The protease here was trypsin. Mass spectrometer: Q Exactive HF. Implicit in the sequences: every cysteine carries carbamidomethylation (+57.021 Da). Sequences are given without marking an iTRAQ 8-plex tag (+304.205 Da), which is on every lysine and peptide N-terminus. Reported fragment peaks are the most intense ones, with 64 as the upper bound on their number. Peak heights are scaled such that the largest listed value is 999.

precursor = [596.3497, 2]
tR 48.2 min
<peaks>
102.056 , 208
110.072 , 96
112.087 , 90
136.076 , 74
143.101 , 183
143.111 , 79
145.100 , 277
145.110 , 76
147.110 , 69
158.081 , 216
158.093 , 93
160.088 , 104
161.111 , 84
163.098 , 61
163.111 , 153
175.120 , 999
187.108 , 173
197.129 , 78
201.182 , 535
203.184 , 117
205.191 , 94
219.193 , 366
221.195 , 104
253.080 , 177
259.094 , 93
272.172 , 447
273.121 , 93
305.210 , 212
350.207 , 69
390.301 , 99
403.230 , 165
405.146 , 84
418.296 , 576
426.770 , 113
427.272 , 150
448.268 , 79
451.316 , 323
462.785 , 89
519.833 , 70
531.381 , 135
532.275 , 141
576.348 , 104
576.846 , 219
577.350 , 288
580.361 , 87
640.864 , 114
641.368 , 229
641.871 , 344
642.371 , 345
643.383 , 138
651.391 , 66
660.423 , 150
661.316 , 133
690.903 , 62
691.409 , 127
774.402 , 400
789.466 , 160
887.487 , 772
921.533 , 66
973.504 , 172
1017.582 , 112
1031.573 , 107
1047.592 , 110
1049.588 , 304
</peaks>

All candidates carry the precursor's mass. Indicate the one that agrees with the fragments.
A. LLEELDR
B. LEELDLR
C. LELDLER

A

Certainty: 0.98
Explained peaks: y1 (175.120), y3 (403.230), y4 (532.275), y5 (661.316), y6 (774.402), b1 (418.296), b2 (531.381), b3 (660.423), b4 (789.466), b6 (1017.582), y1-NH3 (158.093), y2-NH3 (273.121), a1 (390.301), imm. E (102.056), imm. R-NH3 (112.087)